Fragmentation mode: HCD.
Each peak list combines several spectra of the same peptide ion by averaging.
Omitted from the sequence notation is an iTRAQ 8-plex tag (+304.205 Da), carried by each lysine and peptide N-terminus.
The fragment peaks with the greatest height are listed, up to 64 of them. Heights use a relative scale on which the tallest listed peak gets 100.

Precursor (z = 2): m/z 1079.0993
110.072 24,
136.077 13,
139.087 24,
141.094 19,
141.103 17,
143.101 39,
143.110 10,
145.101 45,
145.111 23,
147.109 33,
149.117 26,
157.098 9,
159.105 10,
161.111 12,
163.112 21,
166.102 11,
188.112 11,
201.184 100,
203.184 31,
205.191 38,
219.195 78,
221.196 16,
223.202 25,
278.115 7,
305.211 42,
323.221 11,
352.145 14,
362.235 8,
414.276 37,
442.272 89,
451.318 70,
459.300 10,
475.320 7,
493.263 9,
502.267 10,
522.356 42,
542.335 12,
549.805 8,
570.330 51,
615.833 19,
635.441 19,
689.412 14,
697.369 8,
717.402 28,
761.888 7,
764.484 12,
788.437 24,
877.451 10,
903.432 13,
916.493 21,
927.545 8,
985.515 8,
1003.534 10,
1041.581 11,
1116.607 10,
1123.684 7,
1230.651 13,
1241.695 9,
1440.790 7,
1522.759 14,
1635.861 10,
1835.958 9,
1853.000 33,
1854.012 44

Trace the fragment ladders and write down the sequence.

From precursor m/z 1079.0993 and charge 2+, the neutral mass comes to 2156.184 Da.

Stepping through the y ions from the C-terminus, beginning from water plus a proton (19.018):
y1 451.318: +432.300 = K(+304.21)
y2 522.356: +71.038 = A
y3 635.441: +113.085 = L/I
y4 764.484: +129.043 = E
y5 927.545: +163.061 = Y
y6 1041.581: +114.036 = N
y8 1241.695: +200.114 = perhaps L/I + S, or T + V (order unknown)
y10 1440.790: +199.095 = perhaps A + Q (order unknown)
From the last y ion to the whole peptide (MH+): 716.40 = a stretch that the mass alone does not identify

The b ions, taken from the N-terminus, build up from a proton (1.007):
b1 442.272: +441.265 = H with the terminal +304.21
b2 570.330: +128.058 = Q
b3 717.402: +147.072 = F
b4 788.437: +71.035 = A
b5 916.493: +128.056 = Q
b6 1003.534: +87.041 = S
b7 1116.607: +113.073 = L/I
b8 1230.651: +114.044 = N
b10 1522.759: +292.108 = perhaps E + Y (order unknown)
b11 1635.861: +113.102 = L/I
From the final b ion to the whole peptide (MH+ minus water): 503.32 = perhaps A + K(+304.21) (order unknown)

The spectrum matches HQFAQSLNYEIAK, whose calculated mass is 2156.184 Da. The mass differences alone cannot distinguish L from I.

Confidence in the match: almost certain
Marked peaks:
451.318  y1
522.356  y2
635.441  y3
764.484  y4
927.545  y5
1041.581  y6
1241.695  y8
1440.790  y10
442.272  b1
570.330  b2
717.402  b3
788.437  b4
916.493  b5
1003.534  b6
502.267  b6²⁺
1116.607  b7
1230.651  b8
615.833  b8²⁺
697.369  b9²⁺
1522.759  b10
761.888  b10²⁺
1635.861  b11
985.515  b6-H2O
493.263  b6-H2O²⁺
549.805  b7-H2O²⁺
414.276  a1
542.335  a2
689.412  a3
278.115  internal-NY
110.072  imm H
136.077  imm Y
305.211  intact tag